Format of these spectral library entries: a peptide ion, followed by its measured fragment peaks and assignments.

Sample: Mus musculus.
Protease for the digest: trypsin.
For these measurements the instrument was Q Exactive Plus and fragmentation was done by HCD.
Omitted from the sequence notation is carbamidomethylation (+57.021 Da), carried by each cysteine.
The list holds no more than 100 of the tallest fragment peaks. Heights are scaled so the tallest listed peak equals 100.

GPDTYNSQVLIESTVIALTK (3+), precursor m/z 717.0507
155.0811; 18 = b2
159.0913; 16
171.0763; 12
171.1127; 19
173.1284; 28
175.1186; 55
177.1019; 38
183.1126; 17
183.1491; 11
185.1282; 16
185.1643; 24
187.0707; 13
187.1072; 13
197.1286; 14
199.1798; 37
201.1049; 16
201.1231; 37
205.0965; 24
213.1596; 17
215.1380; 31
216.0974; 16
226.1180; 32
227.1748; 17
228.1339; 14
229.1183; 16
235.1072; 12
237.1237; 13
242.1492; 16
243.1333; 31
248.1600; 27 = y2
258.1079; 15
259.0920; 12
262.1187; 21
286.1391; 16
326.1705; 15
334.1749; 12
355.1606; 18
360.1971; 15
361.2435; 26 = y3
371.1538; 15 = b4
381.1841; 14
399.1876; 14
432.2807; 52 = y4
472.2753; 15 = y9-H2O++
480.2564; 12
481.7133; 14
491.2379; 41
492.2353; 13
515.1904; 17
516.7856; 14
534.2179; 14 = b5
545.3653; 51 = y5
562.2750; 53
583.3078; 15
633.3120; 70
644.4351; 29 = y6
648.2660; 12 = b6
659.3117; 12
684.4364; 25
685.4305; 11
691.3857; 19
745.4803; 27 = y7
748.3386; 100
802.4176; 13
804.4802; 34
805.4731; 14
807.4139; 21
832.5131; 75 = y8
846.3089; 25
847.3934; 18
863.3400; 27
915.4923; 15
917.5149; 13
918.5032; 13
927.3988; 15
935.5028; 14
943.5355; 14 = y9-H2O
944.3906; 20
945.3891; 33 = b9-NH3
946.4045; 15
946.5539; 14
947.4089; 26
948.4338; 18
951.4556; 14
961.5560; 86 = y9
962.3917; 42
976.4417; 31
1031.5300; 12
1032.5630; 100
1057.5044; 18
1058.4882; 21
1074.6460; 51 = y10
1075.5099; 34 = b10
1076.4934; 22
1078.5593; 25
1089.5010; 13
1103.5913; 22
1105.4764; 26
1106.4967; 14
1187.7214; 14 = y11
Match probability: 99%

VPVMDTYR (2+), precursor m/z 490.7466
70.0656; 91 = imm. P
72.0772; 2
72.0812; 64 = imm. V
74.0604; 12 = imm. T
76.1445; 3
84.0447; 16
84.0811; 31
86.0913; 2
86.0967; 100
87.0556; 9
88.0395; 5 = imm. D
97.7284; 5
101.0710; 21
102.0551; 7
104.0528; 9 = imm. M
110.0711; 15
112.0867; 5 = imm. R-NH3
115.0500; 7
115.0862; 3
120.0807; 25
127.0863; 2
129.0653; 5
129.1019; 30
130.0862; 13
131.1175; 8
132.0768; 2
136.0753; 21 = imm. Y
141.1016; 2
143.1175; 23
147.1124; 26
155.0808; 6
156.0761; 10
158.0921; 9 = y1-NH3
159.0764; 2
159.0899; 4
169.1329; 59 = a2
171.1122; 15
171.1489; 7
173.1279; 18
175.0708; 3
175.1184; 34 = y1
183.1119; 3
185.0910; 4
186.0871; 2
187.0707; 2
191.0824; 2
197.1113; 2
197.1279; 32 = b2
201.1226; 7
212.1020; 2
213.0861; 6
215.1368; 2
217.1358; 3
225.1220; 2
225.1587; 4
226.1173; 2
228.1331; 8
230.1128; 14
231.0961; 4
240.1339; 2
242.1504; 4
244.0908; 2
249.1592; 2
258.1436; 2
260.1959; 19
263.1393; 2
268.1623; 2
270.1798; 9
290.6236; 3
291.1638; 2
326.6144; 6
331.2314; 2
363.1972; 3
374.2106; 2
391.1819; 2
439.2293; 15 = y3
441.2116; 23 = y7++
448.2122; 5
458.6819; 2
472.2666; 5
485.5405; 3
554.2527; 10 = y4
557.2772; 3
565.3351; 5
611.2767; 19
636.3691; 5
653.2755; 6
685.2946; 62 = y5
710.3425; 16
733.4179; 4
734.4203; 6
735.4203; 6
737.4096; 5
739.4080; 15
779.4091; 2
782.3173; 5
784.3626; 31 = y6
809.4059; 8
866.4270; 2
881.4158; 11 = y7
Match probability: 99%

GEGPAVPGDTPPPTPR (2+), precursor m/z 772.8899
110.0715; 5
114.3942; 1
114.9486; 5
115.0594; 2
115.0857; 1
126.0549; 2
129.1021; 6
147.1125; 2
155.0811; 5 = GP internal
167.0541; 2
169.0967; 5 = PA internal
175.1183; 8 = y1
186.0743; 2
187.0718; 2 = b2
204.0859; 3
217.1329; 1
217.8057; 1
225.0421; 2
226.1175; 8 = GPA internal
233.1270; 1
239.0941; 6
243.1449; 3
244.0918; 3 = b3
255.1463; 1 = y2-NH3
258.1427; 1
266.1129; 2
268.1658; 2 = PAV internal
272.1723; 1 = y2
274.0923; 3
297.1905; 9
325.1873; 4 = GPAV internal
337.1505; 5
366.1753; 2
369.2237; 5
372.1846; 1
376.1542; 1
394.1701; 3 = b5-H2O
402.1819; 1
408.2231; 6
412.1815; 6 = b5
436.2177; 5
458.2212; 2
465.2446; 6
466.2321; 2
483.2563; 12 = a6
493.2403; 12 = b6-H2O
511.2499; 9 = b6
514.3222; 1
517.7667; 3 = y10++
550.6697; 1
567.3209; 2 = y5
571.3593; 2
609.2939; 1
659.7949; 2
664.3755; 9 = y6
730.4435; 2
764.3669; 2 = prec-NH3++
765.4260; 13 = y7
779.3765; 2
780.4020; 2
781.3853; 2
817.3766; 1
890.5198; 19
897.4081; 1
924.4363; 2
985.4935; 2
990.4996; 3
1016.5083; 2 = y10-H2O
1034.5258; 100 = y10
1034.7535; 2
1053.4579; 1
1093.5958; 9
1133.5979; 2 = y11
1181.5406; 4
Match probability: 99%

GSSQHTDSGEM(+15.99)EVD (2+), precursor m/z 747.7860
109.5990; 4
110.0715; 16 = imm. H
126.0551; 3
129.1024; 14
130.0862; 5
134.0450; 18 = y1
138.0551; 9
145.0608; 9 = b2
147.1131; 4
175.1183; 4
183.1133; 20
195.0770; 4
201.1238; 16 = EV-CO internal
204.0868; 4
211.1078; 4 = EV-H2O internal
229.1179; 4 = EV internal
233.1131; 29 = y2
259.0742; 27 = EM(+15.99)-H2O internal
272.1723; 4
277.0854; 63 = EM(+15.99) internal
284.1229; 3
316.0973; 5 = GEM(+15.99)-H2O internal
318.1189; 4
324.1266; 4
334.1072; 14 = GEM(+15.99) internal
336.1315; 15 = HTD-H2O internal
344.1459; 4 = y3-H2O
354.1389; 16 = HTD internal
373.2081; 25
376.1528; 19 = M(+15.99)EV internal
388.1133; 3
421.1383; 5 = SGEM(+15.99) internal
463.1503; 4 = GEM(+15.99)E internal
469.2142; 10 = a5
479.6996; 5
484.6887; 10 = b10-H2O++
486.1782; 5
493.6960; 16 = b10++
497.2086; 18 = b5
512.2084; 4
521.2159; 3
526.2085; 9
535.2151; 24
544.7137; 3
549.2007; 17
550.1882; 9
553.2115; 4
558.2087; 31 = b11-H2O++
567.2125; 41 = b11++
585.7351; 12
590.7288; 22
598.2602; 16 = b6
599.7336; 33
608.7371; 4
614.2208; 5
617.7393; 4
622.7279; 15 = b12-H2O++
626.2659; 4
626.7643; 12
627.2437; 4
631.7318; 25 = b12++
635.2709; 10
635.7727; 11
649.3185; 21
649.7632; 4
684.3781; 8
695.2781; 10 = b7-H2O
699.2892; 9
713.2878; 33 = b7
730.3537; 4
738.8414; 4
739.3572; 4
755.2875; 3
769.3712; 18
774.2767; 3
782.3095; 10 = b8-H2O
800.3200; 24 = b8
839.3265; 14 = b9-H2O
857.3439; 19 = b9
903.3126; 5
958.3824; 4 = a10
968.3673; 20 = b10-H2O
986.3807; 100 = b10
989.3537; 4
1023.4293; 3
1040.4258; 3
1069.4167; 10 = b11-CH4SO
1070.4137; 11 = b11-CH4SO M+1
1104.4987; 3
1115.4055; 9 = b11-H2O
1118.4270; 3
1122.4899; 3
1133.4164; 33 = b11
1141.5729; 17
1198.4480; 14
1217.4667; 3
1234.4567; 9
1244.4343; 9 = b12-H2O
1262.4606; 47 = b12
1486.0289; 3
Match probability: 99%

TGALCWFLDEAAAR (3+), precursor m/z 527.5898
110.0713; 24
115.0864; 5
116.0706; 3
120.0473; 9
120.0807; 100 = imm. F
123.0418; 3
123.0801; 5
129.1021; 18
130.0649; 19
130.0858; 10
133.0422; 3 = imm. C(cam)
136.0754; 49
138.0574; 12
143.1173; 5
147.1125; 11
155.1172; 3
157.1331; 8
158.0916; 8 = y1-NH3
159.0761; 11 = b2
159.0912; 29 = imm. W
159.1119; 3
169.1338; 3
170.0604; 3
173.1285; 13
175.1185; 34 = y1
183.1124; 4
183.1485; 4
185.1642; 5
187.0860; 3
188.0702; 23
197.1280; 13
199.1801; 12
201.1224; 17 = LD-CO internal
205.0966; 15
211.1434; 4
215.1381; 10
217.0824; 4 = DE-CO internal
218.1501; 3
226.1187; 16
228.1345; 4
229.1167; 5 = LD internal
230.1123; 18 = b3
232.1116; 5
233.1646; 10
242.1493; 3 = GAL internal
243.1336; 12
244.1113; 5
245.0762; 5 = DE internal
246.1552; 5 = y2
249.1591; 31
263.1383; 3
274.1190; 4 = LC internal
276.1329; 5
277.1547; 11
294.1810; 3
299.1721; 4
300.1665; 3 = y3-NH3
305.1586; 3
306.1575; 3
310.2121; 9
315.2010; 3 = a4
316.1138; 4 = DEA internal
317.1919; 17 = y3
319.1213; 3 = CW-CO internal
325.1859; 13 = b4-H2O
331.2341; 5
343.1970; 11 = b4
347.1167; 4 = CW internal
349.6811; 3
360.1917; 3
381.2523; 3
387.1500; 3 = DEAA internal
388.2292; 36 = y4
414.1746; 3
438.2698; 5
485.2144; 3 = b5-H2O
499.2608; 5 = y5-H2O
503.2273; 5 = b5
506.3081; 4
517.2715; 47 = y5
529.2742; 3
577.3438; 25
587.3497; 9
614.2819; 4 = y6-H2O
618.2809; 11
623.3447; 5
632.2983; 78 = y6
661.3129; 4 = a6
676.4103; 11
689.3052; 9 = b6
700.4360; 5
727.3676; 4 = y7-H2O
745.3804; 44 = y7
748.4162; 3
777.4596; 46
813.5159; 13
836.3870; 3
869.4487; 3
892.4424; 5 = y8
1450.8616; 3
Match probability: 99%